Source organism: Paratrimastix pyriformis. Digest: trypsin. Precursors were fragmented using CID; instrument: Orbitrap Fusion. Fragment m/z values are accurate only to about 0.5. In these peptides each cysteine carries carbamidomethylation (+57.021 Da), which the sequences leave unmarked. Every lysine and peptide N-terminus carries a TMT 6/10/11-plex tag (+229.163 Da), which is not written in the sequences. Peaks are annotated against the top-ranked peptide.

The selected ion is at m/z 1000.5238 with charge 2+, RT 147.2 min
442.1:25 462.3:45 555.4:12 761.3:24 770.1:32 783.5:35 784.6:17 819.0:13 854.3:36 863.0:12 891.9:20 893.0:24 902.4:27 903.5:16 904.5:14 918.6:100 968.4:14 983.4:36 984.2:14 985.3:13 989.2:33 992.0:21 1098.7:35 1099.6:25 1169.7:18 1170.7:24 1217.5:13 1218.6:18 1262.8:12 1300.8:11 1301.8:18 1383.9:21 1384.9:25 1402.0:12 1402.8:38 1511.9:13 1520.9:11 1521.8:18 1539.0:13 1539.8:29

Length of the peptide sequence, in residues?
Residues: 16.

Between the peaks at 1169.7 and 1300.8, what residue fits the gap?
Measured gap 131.1 versus residue mass 131.0: a match to methionine (M).

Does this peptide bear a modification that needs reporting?
No, there is none to report.

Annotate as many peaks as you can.
462.3: y4
555.4: b3
770.1: b12 2+
783.5: b5
784.6: b5 isotope
902.4: y8
903.5: y8 isotope
983.4: b7
984.2: b7 isotope
1098.7: b8
1099.6: b8 isotope
1169.7: b9
1217.5: y11
1300.8: b10
1520.9: b12-H2O
1539.0: b12

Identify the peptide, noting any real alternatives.
LVILDEADAMTHPAQF
Match confidence: confident, 99%

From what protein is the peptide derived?
Replication factor C subunit 5 (PAPYR_3761, A0ABQ8ULH6), residues 144 to 159.